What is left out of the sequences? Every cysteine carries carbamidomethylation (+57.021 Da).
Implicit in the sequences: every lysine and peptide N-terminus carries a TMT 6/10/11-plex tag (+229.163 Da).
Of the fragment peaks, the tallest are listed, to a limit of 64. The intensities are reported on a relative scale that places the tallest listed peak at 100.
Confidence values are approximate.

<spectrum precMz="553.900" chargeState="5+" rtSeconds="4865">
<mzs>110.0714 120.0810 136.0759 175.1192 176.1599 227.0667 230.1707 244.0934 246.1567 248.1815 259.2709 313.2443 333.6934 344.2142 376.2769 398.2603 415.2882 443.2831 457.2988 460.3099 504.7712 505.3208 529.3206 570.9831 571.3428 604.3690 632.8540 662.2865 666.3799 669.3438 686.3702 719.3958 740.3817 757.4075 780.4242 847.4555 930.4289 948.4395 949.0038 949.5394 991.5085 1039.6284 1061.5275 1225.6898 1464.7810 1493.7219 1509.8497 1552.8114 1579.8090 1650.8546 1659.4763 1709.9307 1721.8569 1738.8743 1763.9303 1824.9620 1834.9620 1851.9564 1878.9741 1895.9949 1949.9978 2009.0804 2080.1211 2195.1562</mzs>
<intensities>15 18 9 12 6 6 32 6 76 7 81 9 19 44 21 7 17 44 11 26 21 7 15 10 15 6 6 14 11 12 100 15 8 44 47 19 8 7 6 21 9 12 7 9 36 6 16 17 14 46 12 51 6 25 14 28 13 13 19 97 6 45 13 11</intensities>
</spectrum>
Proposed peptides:
1. NVQDAIADAEQRGEHALKDAR (0.99)
Modifications: only the fixed ones
Bond coverage: 13 of 20
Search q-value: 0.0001
From protein: Keratin, type II cytoskeletal 2 epidermal (KRT2, P35908)
Species: Homo sapiens
Order taken from the database: A9-E10, Q11-R12, G13-E14, H15-D19
Labelled peaks: H immonium (110.07), y1 (175.12), tag ion (230.17), int(QD) (244.09), y2 (246.16), b1 (344.21), a2 (415.29), b2 (443.28), b3 (571.34), b4-NH3 (669.34), b4 (686.37), b5-NH3 (740.38), b5 (757.41), y7 (1039.63), y9 (1225.69), y11 (1509.85), b13-H2O (1579.81), y13 (1709.93), y14 (1824.96), y15-NH3 (1878.97), y15 (1895.99), y16 (2009.08), y17 (2080.12), y18 (2195.16)

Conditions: organism=Bacillus subtilis PY79. Sample details: strain: PY79; material: mature spores; extract: high pH reversed-phase peptide fraction; fraction: 3. The proteins were cleaved with trypsin. Instrument used: Orbitrap Fusion.